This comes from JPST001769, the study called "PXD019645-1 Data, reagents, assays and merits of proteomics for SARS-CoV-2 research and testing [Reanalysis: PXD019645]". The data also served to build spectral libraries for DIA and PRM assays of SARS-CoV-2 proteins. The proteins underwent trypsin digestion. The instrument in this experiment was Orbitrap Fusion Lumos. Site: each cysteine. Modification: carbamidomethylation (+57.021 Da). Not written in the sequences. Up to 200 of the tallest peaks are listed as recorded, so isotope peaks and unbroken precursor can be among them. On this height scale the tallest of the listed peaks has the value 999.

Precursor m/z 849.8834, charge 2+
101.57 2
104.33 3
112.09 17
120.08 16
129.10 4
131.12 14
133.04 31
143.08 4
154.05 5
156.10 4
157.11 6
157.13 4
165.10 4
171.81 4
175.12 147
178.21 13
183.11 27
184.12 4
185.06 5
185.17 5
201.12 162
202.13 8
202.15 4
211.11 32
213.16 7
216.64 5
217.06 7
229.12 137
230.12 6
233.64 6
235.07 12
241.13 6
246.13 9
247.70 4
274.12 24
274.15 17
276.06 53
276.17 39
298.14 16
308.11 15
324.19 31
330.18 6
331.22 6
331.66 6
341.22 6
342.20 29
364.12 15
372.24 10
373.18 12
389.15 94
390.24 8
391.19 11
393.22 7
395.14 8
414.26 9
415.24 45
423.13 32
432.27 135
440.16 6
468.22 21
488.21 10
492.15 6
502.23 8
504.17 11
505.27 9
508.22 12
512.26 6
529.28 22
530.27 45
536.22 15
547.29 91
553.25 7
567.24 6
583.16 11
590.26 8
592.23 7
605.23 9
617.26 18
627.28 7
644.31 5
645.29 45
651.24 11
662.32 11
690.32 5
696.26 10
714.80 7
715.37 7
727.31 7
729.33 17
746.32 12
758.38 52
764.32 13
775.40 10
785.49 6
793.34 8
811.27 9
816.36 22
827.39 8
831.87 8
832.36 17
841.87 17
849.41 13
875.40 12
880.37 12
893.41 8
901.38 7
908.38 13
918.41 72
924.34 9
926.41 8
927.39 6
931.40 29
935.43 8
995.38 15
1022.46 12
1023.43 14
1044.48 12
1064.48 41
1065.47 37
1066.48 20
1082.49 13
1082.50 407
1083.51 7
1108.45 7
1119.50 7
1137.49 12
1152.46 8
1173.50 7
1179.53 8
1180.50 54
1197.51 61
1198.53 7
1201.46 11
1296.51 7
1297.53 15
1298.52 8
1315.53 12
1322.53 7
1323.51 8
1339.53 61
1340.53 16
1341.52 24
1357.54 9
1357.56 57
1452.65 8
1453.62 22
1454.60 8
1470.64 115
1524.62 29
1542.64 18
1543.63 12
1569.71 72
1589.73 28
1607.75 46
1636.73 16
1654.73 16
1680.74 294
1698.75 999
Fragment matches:
* 1698.75 = p
* 1082.50 = y8
* 201.12 = a2
* 175.12 = y1
* 229.12 = b2
* 432.27 = y3
* 1470.64 = y11
* 389.15 = LCD internal
* 547.29 = y4
* 918.41 = y7-NH3
* 1569.71 = y12
* 1357.56 = y10
* 1180.50 = y9-NH3
* 276.06 = CD internal
* 758.38 = y6-NH3
* 530.27 = y4-NH3
* 645.29 = y5-NH3
* 415.24 = y3-NH3
* 1064.48 = y8-H2O
* 1065.47 = y8-NH3
* 423.13 = CDF internal
* 211.11 = b2-H2O
* 324.19 = b3-H2O
* 133.04 = imm C(cam)
* 342.20 = b3
* 274.12 = LC internal
* 1453.62 = y11-NH3
* 529.28 = y4-H2O
* 468.22 = y7^2
* 617.26 = b5
* 112.09 = imm R-NH3
* 120.08 = imm F
* 536.22 = LCDF internal
* 308.11 = FC internal
* 764.32 = b6
* 373.18 = DTR internal
* 746.32 = b6-H2O
* 583.16 = CDFC internal
* 662.32 = y5
* 504.17 = CLDD internal
* 775.40 = y6
* 488.21 = DDTR internal
* 414.26 = y3-H2O
* 246.13 = LC-CO internal
* 202.13 = a2 isotope
* 502.23 = b4
* 590.26 = y9-H2O^2
* 1452.65 = y11-H2O
* 1152.46 = b9
* 935.43 = y7
* 727.31 = y11-NH3^2
* 213.16 = VL internal
* 1083.51 = y8 isotope
* 230.12 = b2 isotope
* 331.22 = y2
* 157.11 = y1-H2O
* 185.17 = VL-CO internal
* 644.31 = y5-H2O
Matches:
1) EVLCDFCLDDTRR (0.99)
PTMs: only the fixed ones; Chemical formula: C69H111N21O25S2; Monoisotopic mass: 1697.7501 Da; Error: +1.2 ppm; Measured neutral mass: 1697.752 Da